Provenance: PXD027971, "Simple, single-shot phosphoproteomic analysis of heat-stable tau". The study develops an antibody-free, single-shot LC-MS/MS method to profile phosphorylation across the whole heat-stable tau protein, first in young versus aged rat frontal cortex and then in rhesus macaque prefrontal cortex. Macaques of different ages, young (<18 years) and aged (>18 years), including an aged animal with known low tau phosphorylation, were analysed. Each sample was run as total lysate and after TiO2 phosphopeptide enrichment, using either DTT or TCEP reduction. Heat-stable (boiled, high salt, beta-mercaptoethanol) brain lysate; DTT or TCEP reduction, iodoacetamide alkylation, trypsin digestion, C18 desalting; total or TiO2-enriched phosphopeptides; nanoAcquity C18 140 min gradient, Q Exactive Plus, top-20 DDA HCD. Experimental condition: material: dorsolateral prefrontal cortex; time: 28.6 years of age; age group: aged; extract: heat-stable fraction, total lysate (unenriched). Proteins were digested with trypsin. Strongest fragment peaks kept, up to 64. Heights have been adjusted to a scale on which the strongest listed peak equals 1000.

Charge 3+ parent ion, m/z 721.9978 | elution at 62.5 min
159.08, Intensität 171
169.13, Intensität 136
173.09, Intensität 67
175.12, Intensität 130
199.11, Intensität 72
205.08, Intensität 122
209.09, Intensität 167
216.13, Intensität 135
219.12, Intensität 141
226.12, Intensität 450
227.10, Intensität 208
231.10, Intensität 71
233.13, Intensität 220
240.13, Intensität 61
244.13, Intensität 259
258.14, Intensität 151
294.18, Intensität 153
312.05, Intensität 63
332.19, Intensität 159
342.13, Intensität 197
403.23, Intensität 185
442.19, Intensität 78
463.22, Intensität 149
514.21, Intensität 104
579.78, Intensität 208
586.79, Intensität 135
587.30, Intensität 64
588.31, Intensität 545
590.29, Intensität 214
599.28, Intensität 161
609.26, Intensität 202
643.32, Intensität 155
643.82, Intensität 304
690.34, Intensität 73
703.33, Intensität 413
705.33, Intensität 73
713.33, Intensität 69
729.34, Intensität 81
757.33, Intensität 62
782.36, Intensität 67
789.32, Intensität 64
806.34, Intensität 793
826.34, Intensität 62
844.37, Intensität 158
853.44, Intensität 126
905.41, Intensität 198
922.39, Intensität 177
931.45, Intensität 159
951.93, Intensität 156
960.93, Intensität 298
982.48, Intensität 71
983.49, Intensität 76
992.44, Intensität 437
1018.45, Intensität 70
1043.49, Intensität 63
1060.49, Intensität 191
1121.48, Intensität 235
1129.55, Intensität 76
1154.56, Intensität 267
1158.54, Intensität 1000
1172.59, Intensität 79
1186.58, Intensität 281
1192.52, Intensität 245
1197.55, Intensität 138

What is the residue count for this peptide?
Its length is 21 residues.

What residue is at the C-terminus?
Lysine, written K.

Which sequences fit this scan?
KDPEDTASKAESVCDGQAGQK, firm

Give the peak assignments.
332.19 (y3) | 403.23 (y4) | 588.31 (y6) | 703.33 (y7) | 806.34 (y8) | 905.41 (y9) | 992.44 (y10) | 1121.48 (y11) | 1192.52 (y12) | 960.93 (y19^2) | 1018.45 (y20^2) | 244.13 (b2) | 757.33 (b7) | 844.37 (b8) | 1043.49 (b10) | 258.14 (y2-17) | 789.32 (y8-17) | 951.93 (y19-18^2) | 226.12 (b2-18) | 227.10 (b2-17) | 216.13 (a2) | 729.34 (a7) | 159.08 (AS internal) | 173.09 (TA internal) | 342.13 (DPE internal) | 514.21 (PEDTA internal)